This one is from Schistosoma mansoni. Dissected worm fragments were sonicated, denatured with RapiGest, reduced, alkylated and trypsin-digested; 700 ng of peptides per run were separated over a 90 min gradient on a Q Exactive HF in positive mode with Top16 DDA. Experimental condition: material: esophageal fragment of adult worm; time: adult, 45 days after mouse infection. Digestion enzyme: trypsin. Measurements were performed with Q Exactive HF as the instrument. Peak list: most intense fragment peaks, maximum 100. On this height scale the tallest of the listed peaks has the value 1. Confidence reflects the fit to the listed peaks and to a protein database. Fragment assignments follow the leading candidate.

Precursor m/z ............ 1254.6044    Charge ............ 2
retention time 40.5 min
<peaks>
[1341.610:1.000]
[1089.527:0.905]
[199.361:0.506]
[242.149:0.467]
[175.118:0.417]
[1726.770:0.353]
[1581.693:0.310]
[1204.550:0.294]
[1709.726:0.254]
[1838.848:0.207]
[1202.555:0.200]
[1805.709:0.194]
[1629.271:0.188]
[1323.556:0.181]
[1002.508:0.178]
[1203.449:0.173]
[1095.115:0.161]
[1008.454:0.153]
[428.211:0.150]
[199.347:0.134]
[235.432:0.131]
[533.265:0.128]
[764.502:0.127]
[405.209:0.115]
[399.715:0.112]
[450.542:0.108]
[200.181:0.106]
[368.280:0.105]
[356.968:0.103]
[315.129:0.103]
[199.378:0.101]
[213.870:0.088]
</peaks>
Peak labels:
| m/z | ion |
|---|---|
| 175.118 | y1 +R |
| 405.209 | y3 +TE |
| 533.265 | y4 +Q |
| 1089.527 | y9 |
| 1204.550 | y10 +D |
| 1341.610 | y11 +H |
| 1726.770 | y14 +QQE |
| 242.149 | b2 +IQ |
| 1581.693 | y13-NH3 |
| 1709.726 | y14-NH3 |
| 315.129 | int(NAE) |
| 428.211 | int(LNAE) |
Best candidate: IQLNAELQQEHDSNQNLQTER
Probability: 90%
Lower-ranked matches: n/a
Modified residues: none
Calculated monoisotopic mass: 2507.2001 Da
Matched intensity: 58%
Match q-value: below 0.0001
Order taken from the database: I1-Q2, L3-L7, Q8-E10, S13-L17, T19-E20